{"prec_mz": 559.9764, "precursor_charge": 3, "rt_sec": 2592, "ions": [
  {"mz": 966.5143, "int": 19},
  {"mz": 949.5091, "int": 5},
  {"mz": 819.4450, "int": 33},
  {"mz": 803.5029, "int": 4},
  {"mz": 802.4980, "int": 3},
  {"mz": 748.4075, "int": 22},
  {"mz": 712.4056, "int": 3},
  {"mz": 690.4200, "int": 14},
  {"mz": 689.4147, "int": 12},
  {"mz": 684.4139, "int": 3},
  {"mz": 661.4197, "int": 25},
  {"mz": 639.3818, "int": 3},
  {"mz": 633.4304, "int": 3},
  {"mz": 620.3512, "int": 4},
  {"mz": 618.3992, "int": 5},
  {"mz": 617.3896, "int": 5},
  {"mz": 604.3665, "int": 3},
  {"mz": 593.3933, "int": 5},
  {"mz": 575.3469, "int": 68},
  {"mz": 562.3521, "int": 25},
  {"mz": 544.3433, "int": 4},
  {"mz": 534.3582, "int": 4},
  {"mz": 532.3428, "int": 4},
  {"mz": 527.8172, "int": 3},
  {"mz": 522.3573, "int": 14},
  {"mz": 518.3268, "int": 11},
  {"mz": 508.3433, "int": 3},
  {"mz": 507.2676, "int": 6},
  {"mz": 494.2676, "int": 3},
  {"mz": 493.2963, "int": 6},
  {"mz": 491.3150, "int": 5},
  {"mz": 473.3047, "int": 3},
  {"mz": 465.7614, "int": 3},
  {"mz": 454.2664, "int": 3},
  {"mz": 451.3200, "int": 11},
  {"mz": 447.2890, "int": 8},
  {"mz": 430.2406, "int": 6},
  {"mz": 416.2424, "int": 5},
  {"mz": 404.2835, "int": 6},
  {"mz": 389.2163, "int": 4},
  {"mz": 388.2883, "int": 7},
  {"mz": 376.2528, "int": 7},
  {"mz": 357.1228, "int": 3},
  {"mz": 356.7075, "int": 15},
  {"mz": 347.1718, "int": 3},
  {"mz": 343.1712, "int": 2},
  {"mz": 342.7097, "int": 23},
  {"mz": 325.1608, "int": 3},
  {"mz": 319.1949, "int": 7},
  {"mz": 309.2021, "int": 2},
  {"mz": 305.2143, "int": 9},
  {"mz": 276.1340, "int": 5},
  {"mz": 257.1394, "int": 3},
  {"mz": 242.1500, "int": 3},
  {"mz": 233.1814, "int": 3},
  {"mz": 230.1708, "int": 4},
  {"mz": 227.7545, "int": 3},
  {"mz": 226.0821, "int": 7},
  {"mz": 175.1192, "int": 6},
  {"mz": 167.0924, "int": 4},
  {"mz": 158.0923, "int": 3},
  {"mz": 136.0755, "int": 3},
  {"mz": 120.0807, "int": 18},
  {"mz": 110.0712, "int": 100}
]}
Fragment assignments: y1 (175.1192), y4 (507.2676), y5 (620.3512), y7 (748.4075), y8 (819.4450), y9 (966.5143), b1 (376.2528), b2 (447.2890), b3 (518.3268), b4 (575.3469), b5 (712.4056), b5++ (356.7075), b6++ (430.2406), b7++ (465.7614), b8++ (494.2676), y1-NH3 (158.0923), y3-NH3 (343.1712), a5 (684.4139), int(GAI) (242.1500), int(FQ) (276.1340), int(FAGA) (347.1718), int(IFQ) (389.2163), Imm-H (110.0712), Imm-F (120.0807), cleaved tag (305.2143)
Proposed sequence: (tmtpro)-AAAGHFAGAIFQGR (prob. 99%)
Modifications: a TMTpro tag on the N-terminus
Error: +0.1 ppm
Cleavages seen: 11 of 13
Protein match: tRNA endonuclease ANKZF1 (ANKZF1, Q9H8Y5)
Protein's organism: Homo sapiens
Residues whose order the peaks leave open: F11-G13

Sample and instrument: The sample material stems from Homo sapiens. Sample details: material: cells. The proteins underwent trypsin digestion. Acquired with HCD fragmentation.